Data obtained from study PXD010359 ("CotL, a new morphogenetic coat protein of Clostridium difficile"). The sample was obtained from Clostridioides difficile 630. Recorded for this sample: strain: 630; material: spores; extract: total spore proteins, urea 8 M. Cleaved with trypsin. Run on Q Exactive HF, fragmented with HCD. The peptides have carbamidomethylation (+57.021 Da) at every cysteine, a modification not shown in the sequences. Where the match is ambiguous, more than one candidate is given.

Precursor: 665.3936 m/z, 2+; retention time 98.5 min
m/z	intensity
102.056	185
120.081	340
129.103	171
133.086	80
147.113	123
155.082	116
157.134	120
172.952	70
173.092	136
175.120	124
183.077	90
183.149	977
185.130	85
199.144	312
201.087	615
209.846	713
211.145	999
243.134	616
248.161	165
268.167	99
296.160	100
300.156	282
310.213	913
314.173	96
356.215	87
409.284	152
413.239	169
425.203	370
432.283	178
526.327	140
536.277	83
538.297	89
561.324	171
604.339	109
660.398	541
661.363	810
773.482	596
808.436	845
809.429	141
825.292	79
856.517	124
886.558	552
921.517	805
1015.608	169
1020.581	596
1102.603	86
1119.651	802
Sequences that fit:
#1 PIVVLFGATSIGR [0.90]
PTMs: none | Molecular formula: C62H104N16O16 | Error: -6.7 ppm | Share of listed intensity explained: 53% | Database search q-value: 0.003 | Source protein: Electron transfer flavoprotein subunit alpha (etfA3, Q18AQ5) | Residues: 90-102 | Taxon: Clostridioides difficile | Neutral mass: 1328.773 Da | Termini: one end was not made by the enzyme | Stretches of unproven order: P1-I2, A8-G12
Peaks accounted for: y1 175.12, y6 604.34, y7 661.36, y8 808.44, y9 921.52, y10 1020.58, y11 1119.65, b2 211.15, b3 310.21, b4 409.28, a2 183.15, internal AT-H2O 155.08, internal AT 173.09, internal VV 199.14, imm. F 120.08